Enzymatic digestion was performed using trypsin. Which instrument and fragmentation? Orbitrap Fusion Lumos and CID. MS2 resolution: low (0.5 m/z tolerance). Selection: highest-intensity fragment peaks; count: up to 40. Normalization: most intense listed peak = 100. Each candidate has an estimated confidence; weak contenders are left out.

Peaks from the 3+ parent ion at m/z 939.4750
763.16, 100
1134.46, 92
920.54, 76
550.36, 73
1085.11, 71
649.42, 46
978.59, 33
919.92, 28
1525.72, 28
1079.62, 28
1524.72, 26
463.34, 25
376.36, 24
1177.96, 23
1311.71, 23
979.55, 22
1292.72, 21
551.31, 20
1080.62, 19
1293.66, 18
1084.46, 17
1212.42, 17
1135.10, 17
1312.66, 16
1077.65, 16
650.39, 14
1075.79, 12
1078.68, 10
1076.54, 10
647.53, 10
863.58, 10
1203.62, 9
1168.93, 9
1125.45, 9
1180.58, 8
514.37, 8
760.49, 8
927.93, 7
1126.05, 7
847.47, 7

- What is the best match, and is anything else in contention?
  [TMT6plex]-TAQETSTMTMNVSQVDDVVSSK[TMT6plex] (99%)

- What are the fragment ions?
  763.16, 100 b12^2
1134.46, 92 b19^2
920.54, 76 none
550.36, 73 y3
1085.11, 71 none
649.42, 46 y4
978.59, 33 y7
919.92, 28 b15^2
1525.72, 28 b12 M+1
1079.62, 28 b8 or y18^2
1524.72, 26 b12
463.34, 25 y2
376.36, 24 y1
1177.96, 23 b20^2
1311.71, 23 b10
979.55, 22 y7 M+1
1292.72, 21 y10
551.31, 20 y3 M+1
1080.62, 19 none
1293.66, 18 none
1084.46, 17 b18^2
1212.42, 17 none
1135.10, 17 y19-H2O^2
1312.66, 16 b10 M+1
1077.65, 16 y8
650.39, 14 y4 M+1
1075.79, 12 b18-H2O^2
1078.68, 10 y8 M+1
1076.54, 10 none
647.53, 10 none
863.58, 10 y6
1203.62, 9 none
1168.93, 9 none
1125.45, 9 none
1180.58, 8 b9
514.37, 8 none
760.49, 8 b5
927.93, 7 none
1126.05, 7 none
847.47, 7 b6

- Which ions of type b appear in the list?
  b5, b6, b9, b10, b12, b15, b18, b19 and b20.

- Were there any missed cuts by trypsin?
  There are none.

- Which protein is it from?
  Protein ELYS (AHCTF1, Q8WYP5), residues 1717 to 1738.